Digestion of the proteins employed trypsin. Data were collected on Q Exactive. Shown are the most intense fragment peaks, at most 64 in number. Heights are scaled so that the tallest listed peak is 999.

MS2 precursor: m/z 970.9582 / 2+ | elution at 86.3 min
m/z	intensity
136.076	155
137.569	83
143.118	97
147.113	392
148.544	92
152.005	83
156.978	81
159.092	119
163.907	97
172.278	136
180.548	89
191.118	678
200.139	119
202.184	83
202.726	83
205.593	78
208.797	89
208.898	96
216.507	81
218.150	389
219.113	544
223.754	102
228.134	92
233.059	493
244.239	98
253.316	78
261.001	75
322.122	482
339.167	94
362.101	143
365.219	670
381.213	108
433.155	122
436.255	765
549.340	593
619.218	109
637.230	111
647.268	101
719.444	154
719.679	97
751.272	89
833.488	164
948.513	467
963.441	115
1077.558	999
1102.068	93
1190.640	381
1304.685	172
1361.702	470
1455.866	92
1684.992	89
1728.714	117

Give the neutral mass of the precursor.
In daltons, 1939.902, from (m/z − 1.00728) × 2.

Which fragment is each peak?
{"y1 +K": 147.113, "y2 +A": 218.150, "y3 +F": 365.219, "y4 +A": 436.255, "y5 +L": 549.340, "y7 +GI": 719.444, "y8 +N": 833.488, "y9 +D": 948.513, "y10 +E": 1077.558, "y11 +I": 1190.640, "y12 +N": 1304.685, "y13 +G": 1361.702, "b2 +AF": 219.113, "b3 +C": 322.122, "b6 +EEG": 637.230, "b7 +N": 751.272, "y2-H2O": 200.139, "b4-H2O": 433.155, "b6-H2O": 619.218, "a2": 191.118, "int(NI)": 228.134, "int(CE)": 233.059, "int(CEE)": 362.101}

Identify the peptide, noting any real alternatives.
1. AFCEEGNIEDNGILAFAK (prob. 99%)

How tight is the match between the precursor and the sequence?
Compared with the calculated m/z (970.9566), the error amounts to +1.7 ppm.